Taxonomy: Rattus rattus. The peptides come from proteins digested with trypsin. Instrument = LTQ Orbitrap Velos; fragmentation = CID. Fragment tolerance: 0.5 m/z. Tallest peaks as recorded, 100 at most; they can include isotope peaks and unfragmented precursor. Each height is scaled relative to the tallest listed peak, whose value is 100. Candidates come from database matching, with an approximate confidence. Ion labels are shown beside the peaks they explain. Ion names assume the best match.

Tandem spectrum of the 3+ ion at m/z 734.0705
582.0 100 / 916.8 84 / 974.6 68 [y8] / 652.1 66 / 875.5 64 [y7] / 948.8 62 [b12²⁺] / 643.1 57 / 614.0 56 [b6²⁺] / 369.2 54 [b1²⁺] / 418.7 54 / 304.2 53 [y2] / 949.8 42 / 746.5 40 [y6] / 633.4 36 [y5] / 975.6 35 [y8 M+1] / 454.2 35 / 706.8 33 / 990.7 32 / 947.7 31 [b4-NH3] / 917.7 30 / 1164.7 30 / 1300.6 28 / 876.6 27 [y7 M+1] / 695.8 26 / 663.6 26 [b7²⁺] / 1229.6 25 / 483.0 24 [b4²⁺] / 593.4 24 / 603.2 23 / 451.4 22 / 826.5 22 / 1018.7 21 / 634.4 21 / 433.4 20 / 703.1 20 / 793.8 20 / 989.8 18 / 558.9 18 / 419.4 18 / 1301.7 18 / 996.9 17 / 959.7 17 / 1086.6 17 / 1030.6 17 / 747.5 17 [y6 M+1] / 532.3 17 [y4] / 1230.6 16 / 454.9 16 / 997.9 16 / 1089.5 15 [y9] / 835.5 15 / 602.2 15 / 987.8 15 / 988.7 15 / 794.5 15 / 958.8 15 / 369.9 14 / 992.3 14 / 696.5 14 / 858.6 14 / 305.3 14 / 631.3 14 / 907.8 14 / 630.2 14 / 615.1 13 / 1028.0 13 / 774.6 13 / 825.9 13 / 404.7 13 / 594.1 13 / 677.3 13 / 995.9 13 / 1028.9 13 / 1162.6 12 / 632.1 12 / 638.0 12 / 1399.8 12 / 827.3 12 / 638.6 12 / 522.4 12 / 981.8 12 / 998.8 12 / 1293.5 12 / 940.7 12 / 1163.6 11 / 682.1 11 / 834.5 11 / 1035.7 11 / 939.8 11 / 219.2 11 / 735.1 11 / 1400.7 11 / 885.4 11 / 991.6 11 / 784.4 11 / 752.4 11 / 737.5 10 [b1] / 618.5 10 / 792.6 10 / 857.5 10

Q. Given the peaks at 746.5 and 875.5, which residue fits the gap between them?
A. For a gap of 129.0, the match is glutamate (E), with residue mass 129.0.

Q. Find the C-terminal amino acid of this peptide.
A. Residue: arginine (R).

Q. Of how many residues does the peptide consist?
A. Its length is 14 residues.

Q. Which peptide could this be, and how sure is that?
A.
* (itraq8)-K(itraq8)VAGM(ox)DVELTVEER | 0.99

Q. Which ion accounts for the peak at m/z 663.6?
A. m/z 663.6 represents b7²⁺, namely the first 7 residues (KVAGMDV), charge 2+.

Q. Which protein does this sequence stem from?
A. 14-3-3 protein epsilon (Ywhae, P62260, Rattus norvegicus), residues 29 to 42.

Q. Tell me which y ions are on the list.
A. y2, y4, y5, y6, y7, y8 and y9.

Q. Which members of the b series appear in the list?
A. b1, b4, b6, b7 and b12.